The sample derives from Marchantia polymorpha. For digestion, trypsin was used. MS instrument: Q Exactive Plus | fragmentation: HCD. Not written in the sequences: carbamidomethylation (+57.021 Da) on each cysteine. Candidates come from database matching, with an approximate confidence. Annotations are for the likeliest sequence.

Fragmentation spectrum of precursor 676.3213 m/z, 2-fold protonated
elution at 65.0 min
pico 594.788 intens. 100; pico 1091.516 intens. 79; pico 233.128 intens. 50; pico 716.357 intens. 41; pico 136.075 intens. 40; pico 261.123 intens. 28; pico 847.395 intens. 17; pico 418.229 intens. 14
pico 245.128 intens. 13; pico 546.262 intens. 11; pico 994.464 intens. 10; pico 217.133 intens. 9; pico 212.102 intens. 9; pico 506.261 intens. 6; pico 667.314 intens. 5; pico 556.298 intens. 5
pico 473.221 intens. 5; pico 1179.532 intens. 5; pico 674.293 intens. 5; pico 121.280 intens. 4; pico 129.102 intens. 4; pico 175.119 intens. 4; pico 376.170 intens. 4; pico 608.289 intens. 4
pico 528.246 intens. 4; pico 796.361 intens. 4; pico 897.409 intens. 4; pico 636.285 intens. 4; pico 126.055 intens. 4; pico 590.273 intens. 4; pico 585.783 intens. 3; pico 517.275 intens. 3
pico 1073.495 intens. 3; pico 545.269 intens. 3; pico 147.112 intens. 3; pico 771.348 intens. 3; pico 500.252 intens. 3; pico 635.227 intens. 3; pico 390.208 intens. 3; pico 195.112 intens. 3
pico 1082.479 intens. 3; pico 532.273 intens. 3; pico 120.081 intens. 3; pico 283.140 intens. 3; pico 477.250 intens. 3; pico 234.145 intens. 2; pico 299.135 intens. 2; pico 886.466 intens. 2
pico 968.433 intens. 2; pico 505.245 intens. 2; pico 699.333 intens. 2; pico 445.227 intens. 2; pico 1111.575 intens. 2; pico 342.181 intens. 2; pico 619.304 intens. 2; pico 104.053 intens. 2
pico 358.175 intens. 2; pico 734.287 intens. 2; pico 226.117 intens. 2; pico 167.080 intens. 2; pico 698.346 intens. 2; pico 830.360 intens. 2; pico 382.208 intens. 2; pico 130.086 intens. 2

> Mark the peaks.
{"104.053": "M immonium", "120.081": "F immonium", "129.102": "y(1)-H2O+", "130.086": "y(1)-NH3+", "136.075": "Y immonium", "147.112": "y(1)+", "195.112": "int PP", "212.102": "int NP", "217.133": "int PF-CO", "233.128": "a(2)+", "234.145": "y(2)+", "245.128": "int PF", "261.123": "b(2)+", "299.135": "int PSN", "342.181": "int PPF", "358.175": "b(3)+", "376.170": "int PFM", "418.229": "y(4)+", "473.221": "int PPFM", "477.250": "a(4)+", "505.245": "b(4)+", "532.273": "y(5)+", "546.262": "y(10)++", "585.783": "y(11)-H2O++", "594.788": "y(11)++", "608.289": "a(5)+", "619.304": "y(6)+", "636.285": "b(5)+", "667.314": "p-H2O++", "674.293": "int PFMPSN", "698.346": "y(7)-H2O+", "699.333": "y(7)-NH3+", "716.357": "y(7)+", "847.395": "y(8)+", "994.464": "y(9)+", "1091.516": "y(10)+"}

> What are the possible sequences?
#1 YPPFMPSNPSSK (99%)

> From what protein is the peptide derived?
GBF-interacting protein 1 N-terminal domain-containing protein (AXG93_3415s1270, A0A176WEL4), residues 663 to 674.

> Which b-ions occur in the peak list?
b2, b3, b4 and b5.

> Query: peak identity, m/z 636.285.
The peak at m/z 636.285 belongs to b(5)+, i.e. the first 5 residues (YPPFM), charge 1+.